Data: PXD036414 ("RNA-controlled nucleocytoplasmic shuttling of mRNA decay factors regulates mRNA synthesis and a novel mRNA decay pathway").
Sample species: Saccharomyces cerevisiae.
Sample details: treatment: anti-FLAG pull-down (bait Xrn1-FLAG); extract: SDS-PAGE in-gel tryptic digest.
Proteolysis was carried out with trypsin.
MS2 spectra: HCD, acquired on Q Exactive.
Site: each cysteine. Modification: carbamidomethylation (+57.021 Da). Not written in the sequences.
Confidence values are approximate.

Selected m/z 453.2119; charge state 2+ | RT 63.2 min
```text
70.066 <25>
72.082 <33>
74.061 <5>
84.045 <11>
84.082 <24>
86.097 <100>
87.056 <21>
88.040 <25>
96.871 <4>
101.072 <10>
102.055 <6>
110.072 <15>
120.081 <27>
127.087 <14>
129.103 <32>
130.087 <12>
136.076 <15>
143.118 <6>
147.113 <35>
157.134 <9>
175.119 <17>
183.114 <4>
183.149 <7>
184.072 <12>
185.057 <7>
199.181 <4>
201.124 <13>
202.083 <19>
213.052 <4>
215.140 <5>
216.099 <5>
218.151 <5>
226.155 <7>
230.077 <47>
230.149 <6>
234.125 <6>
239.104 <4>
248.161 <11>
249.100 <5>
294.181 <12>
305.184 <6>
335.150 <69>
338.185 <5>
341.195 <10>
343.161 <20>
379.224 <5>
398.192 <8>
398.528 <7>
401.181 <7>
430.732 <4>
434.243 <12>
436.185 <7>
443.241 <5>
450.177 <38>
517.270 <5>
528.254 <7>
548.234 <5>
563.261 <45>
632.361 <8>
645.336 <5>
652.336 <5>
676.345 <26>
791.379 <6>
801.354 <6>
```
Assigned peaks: [(175.119, "y1 +R"), (335.150, "y2 +C"), (450.177, "y3 +D"), (563.261, "y4 +I"), (676.345, "y5 +L"), (791.379, "y6 +D"), (230.077, "b2 +ND"), (343.161, "b3 +L"), (213.052, "b2-NH3"), (87.056, "a1"), (202.083, "a2"), (86.097, "imm(L/I)"), (88.040, "imm(D)")]
Suggested sequence: NDLIDCR
Confidence in the match: 99%
Modified residues: only the fixed ones; Theoretical neutral mass: 904.4073 Da; Precursor error: +2.2 ppm; Bond coverage: 6 of 6; Organism: Saccharomyces cerevisiae; Order taken from the database: none